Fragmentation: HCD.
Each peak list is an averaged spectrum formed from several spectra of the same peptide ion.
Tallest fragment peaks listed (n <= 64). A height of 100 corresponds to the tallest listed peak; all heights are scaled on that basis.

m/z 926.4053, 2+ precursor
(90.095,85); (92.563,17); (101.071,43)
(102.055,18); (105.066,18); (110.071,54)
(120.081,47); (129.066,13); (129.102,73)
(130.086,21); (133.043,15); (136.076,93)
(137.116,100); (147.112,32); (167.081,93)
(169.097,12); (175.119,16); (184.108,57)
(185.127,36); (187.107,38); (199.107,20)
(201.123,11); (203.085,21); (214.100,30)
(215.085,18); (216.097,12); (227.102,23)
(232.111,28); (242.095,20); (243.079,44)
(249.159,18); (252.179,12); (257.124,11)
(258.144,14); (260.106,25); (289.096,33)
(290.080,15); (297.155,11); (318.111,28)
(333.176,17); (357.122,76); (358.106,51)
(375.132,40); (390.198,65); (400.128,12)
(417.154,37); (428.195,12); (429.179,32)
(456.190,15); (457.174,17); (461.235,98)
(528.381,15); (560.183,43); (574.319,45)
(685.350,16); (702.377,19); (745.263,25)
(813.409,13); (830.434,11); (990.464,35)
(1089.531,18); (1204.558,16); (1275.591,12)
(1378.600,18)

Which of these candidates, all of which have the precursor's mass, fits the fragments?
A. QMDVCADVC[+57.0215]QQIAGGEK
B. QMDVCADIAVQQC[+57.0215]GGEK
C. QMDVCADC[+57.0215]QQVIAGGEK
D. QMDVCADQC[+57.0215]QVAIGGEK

Answer: A
Matching the b and y ions to the spectrum gives 14 for A, 9 for B, 11 for C and 10 for D.

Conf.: 99%
Identified fragments:
147.11,y1
333.18,y3
390.20,y4
461.24,y5
574.32,y6
702.38,y7
830.43,y8
990.46,y9
1089.53,y10
1204.56,y11
1275.59,y12
1378.60,y13
260.11,b2
375.13,b3
129.10,y1-H2O
130.09,y1-NH3
258.14,y2-H2O
685.35,y7-NH3
813.41,y8-NH3
242.10,b2-H2O
243.08,b2-NH3
357.12,b3-H2O
358.11,b3-NH3
456.19,b4-H2O
457.17,b4-NH3
560.18,b5-NH3
745.26,b7-H2O
101.07,a1
232.11,a2
129.07,internal AG
185.13,internal IA
203.09,internal VC
257.12,internal QQ
289.10,internal C[+57.0215]Q
290.08,internal CAD
318.11,internal DVC
417.15,internal C[+57.0215]QQ
102.06,immonium E
133.04,immonium C(cam)